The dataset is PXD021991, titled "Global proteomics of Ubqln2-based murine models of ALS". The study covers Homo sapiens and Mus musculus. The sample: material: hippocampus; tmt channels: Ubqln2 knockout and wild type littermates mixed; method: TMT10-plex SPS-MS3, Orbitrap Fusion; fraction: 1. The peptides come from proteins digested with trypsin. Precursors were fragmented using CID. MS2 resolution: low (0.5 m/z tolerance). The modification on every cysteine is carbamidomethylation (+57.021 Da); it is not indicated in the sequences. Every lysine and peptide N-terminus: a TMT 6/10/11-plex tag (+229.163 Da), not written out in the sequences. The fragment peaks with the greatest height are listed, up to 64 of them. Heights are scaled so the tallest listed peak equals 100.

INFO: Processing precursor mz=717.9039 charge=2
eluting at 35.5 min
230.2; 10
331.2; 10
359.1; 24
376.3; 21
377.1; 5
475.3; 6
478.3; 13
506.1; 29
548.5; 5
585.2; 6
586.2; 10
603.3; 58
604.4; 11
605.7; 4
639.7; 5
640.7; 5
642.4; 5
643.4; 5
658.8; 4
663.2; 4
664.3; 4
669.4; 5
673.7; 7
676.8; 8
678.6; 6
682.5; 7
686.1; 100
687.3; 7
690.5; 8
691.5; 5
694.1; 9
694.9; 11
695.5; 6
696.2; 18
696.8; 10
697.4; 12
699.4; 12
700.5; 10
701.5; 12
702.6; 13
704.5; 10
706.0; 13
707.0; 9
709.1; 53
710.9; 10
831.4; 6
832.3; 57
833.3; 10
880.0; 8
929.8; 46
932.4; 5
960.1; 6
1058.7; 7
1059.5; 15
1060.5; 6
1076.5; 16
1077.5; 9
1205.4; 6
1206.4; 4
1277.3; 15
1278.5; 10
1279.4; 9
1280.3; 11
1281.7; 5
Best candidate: EFPNDQVK
Confidence in the match: 0.98
Modified residues: only the fixed ones | Chemical formula: C59[13C]8H105N13[15N]2O19 | Theoretical neutral mass: 1433.7920 Da | Error: +0.9 ppm | Matched intensity: 46% | Neutral mass: 1433.793 Da | Order not shown by the fragments: P3-Q6
Labelled peaks:
230.2; 10 [none]
331.2; 10 [a1]
359.1; 24 [b1]
376.3; 21 [y1]
377.1; 5 [none]
475.3; 6 [y2]
478.3; 13 [a2]
506.1; 29 [b2]
548.5; 5 [none]
585.2; 6 [none]
586.2; 10 [y3-NH3 or b3-NH3]
603.3; 58 [y3 or b3]
604.4; 11 [none]
605.7; 4 [none]
639.7; 5 [none]
640.7; 5 [none]
642.4; 5 [none]
643.4; 5 [none]
658.8; 4 [none]
663.2; 4 [none]
664.3; 4 [none]
669.4; 5 [none]
673.7; 7 [none]
676.8; 8 [none]
678.6; 6 [none]
682.5; 7 [none]
686.1; 100 [none]
687.3; 7 [none]
690.5; 8 [none]
691.5; 5 [none]
694.1; 9 [none]
694.9; 11 [none]
695.5; 6 [none]
696.2; 18 [none]
696.8; 10 [none]
697.4; 12 [none]
699.4; 12 [b4-H2O]
700.5; 10 [none]
701.5; 12 [none]
702.6; 13 [none]
704.5; 10 [none]
706.0; 13 [none]
707.0; 9 [none]
709.1; 53 [prec-H2O 2+]
710.9; 10 [none]
831.4; 6 [none]
832.3; 57 [y5 or b5]
833.3; 10 [none]
880.0; 8 [none]
929.8; 46 [y6]
932.4; 5 [a6]
960.1; 6 [none]
1058.7; 7 [y7-H2O]
1059.5; 15 [b7]
1060.5; 6 [b7 isotope]
1076.5; 16 [y7]
1077.5; 9 [y7 isotope]
1205.4; 6 [none]
1206.4; 4 [none]
1277.3; 15 [none]
1278.5; 10 [none]
1279.4; 9 [none]
1280.3; 11 [none]
1281.7; 5 [none]